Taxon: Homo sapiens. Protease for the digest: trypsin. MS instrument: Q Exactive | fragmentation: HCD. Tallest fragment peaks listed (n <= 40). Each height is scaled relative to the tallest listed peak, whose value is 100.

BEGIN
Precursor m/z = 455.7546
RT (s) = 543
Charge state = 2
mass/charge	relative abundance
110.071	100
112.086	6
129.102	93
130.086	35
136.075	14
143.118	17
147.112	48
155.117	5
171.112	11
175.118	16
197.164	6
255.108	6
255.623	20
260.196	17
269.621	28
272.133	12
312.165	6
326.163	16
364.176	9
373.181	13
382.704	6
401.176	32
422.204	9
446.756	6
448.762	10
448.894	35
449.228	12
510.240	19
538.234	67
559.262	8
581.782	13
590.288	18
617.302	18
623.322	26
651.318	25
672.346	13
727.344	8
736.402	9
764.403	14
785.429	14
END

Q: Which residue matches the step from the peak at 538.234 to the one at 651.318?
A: Between the peaks lies a gap of 113.084, matching leucine or isoleucine (L/I), for which the residue mass is 113.084.

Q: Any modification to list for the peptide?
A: Negative.

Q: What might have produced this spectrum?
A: RDEHLLK
Match probability: 0.98

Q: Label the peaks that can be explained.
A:
- 110.071: immonium H
- 112.086: immonium R-NH3
- 129.102: y_1-H2O
- 130.086: y_1-NH3
- 147.112: y_1
- 255.108: b_2-NH3
- 260.196: y_2
- 269.621: b_4++
- 272.133: b_2
- 326.163: b_5++
- 373.181: a_3
- 382.704: b_6++
- 401.176: b_3
- 446.756: parent-H2O++
- 510.240: a_4
- 538.234: b_4
- 623.322: a_5
- 651.318: b_5
- 736.402: y_6-H2O
- 764.403: b_6

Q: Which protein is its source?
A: Importin subunit alpha-3 (KPNA4, O00629), residues 41 to 47; it is shared, with other genes numbering 1.

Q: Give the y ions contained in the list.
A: y1 and y2.

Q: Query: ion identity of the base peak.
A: m/z 110.071 represents immonium H, namely the immonium ion of histidine.

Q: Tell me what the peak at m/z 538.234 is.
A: The peak at m/z 538.234 is assigned to b_4, which represents the first 4 residues (RDEH), charge 1+.